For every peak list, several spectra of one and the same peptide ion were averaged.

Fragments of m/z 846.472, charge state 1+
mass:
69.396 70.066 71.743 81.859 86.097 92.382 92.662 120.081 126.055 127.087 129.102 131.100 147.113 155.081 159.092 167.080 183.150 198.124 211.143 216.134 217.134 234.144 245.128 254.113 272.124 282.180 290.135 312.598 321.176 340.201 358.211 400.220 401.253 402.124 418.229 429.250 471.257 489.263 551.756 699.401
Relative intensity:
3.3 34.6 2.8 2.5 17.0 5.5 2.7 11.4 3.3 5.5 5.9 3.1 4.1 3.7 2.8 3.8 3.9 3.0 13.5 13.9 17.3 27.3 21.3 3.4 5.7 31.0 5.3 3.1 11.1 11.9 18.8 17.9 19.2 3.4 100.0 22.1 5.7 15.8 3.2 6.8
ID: FPLAPSSK (confidence 0.99)
Chemical formula: C40H63N9O11
Backbone bonds with an ion: 7 of 7
Residues whose order the peaks leave open: none
Peak annotations: 70.066 is immonium P, 86.097 is immonium L/I, 120.081 is immonium F, 129.102 is y1-H2O+, 147.113 is y1+, 183.150 is int(PL-CO), 211.143 is int(PL), 216.134 is y2-H2O+, 217.134 is a2+, 234.144 is y2+, 245.128 is b2+, 254.113 is int(PSS-H2O), 272.124 is int(PSS), 282.180 is int(PLA), 321.176 is y3+, 358.211 is b3+, 400.220 is y4-H2O+, 401.253 is a4+, 418.229 is y4+, 429.250 is b4+, 471.257 is y5-H2O+, 489.263 is y5+, 699.401 is y7+

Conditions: Fragmented using HCD.